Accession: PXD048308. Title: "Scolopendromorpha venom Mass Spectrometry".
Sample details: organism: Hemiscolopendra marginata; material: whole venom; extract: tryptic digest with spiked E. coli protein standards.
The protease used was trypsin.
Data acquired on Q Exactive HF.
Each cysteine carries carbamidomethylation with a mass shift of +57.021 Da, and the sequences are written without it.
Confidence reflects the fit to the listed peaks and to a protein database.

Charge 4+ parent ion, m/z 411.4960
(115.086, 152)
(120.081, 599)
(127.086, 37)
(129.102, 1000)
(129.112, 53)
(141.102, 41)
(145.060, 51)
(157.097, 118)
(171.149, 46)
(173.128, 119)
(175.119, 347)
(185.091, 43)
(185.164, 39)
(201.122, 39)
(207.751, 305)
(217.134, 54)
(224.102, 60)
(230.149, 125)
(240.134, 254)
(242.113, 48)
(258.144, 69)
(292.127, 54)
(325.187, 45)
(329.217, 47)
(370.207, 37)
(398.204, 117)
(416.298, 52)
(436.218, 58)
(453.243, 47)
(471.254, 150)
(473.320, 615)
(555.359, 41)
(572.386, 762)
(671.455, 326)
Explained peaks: 175.119 [y1 +R], 416.298 [y3 +IK], 473.320 [y4 +G], 572.386 [y5 +V], 671.455 [y6 +V], 230.149 [b2 +TK], 471.254 [b5 +PSG], 555.359 [y5-NH3], 453.243 [b5-H2O], 129.102 [internal-VG-CO], 145.060 [internal-SG], 157.097 [internal-VG], 173.128 [internal-SL-CO], 185.091 [internal-PS], 201.122 [internal-SL], 224.102 [internal-PSG-H2O], 240.134 [internal-GSL-H2O], 242.113 [internal-PSG], 258.144 [internal-GSL], 292.127 [internal-FGS], 370.207 [internal-KPSG], 120.081 [immonium F], 129.112 [immonium R]
Proposed sequence: TKPSGPFGSLVVGIKR
P(correct): 0.90
Mods: none
Chemical formula: C75H127N21O20
Calculated monoisotopic mass: 1641.9566 Da
Precursor error: -1.1 ppm
Intensity explained: 84%
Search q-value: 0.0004
Neutral mass: 1641.955 Da
Order not fixed by the main ion series: T1-K2, P3-G5, P6-L10, I14-K15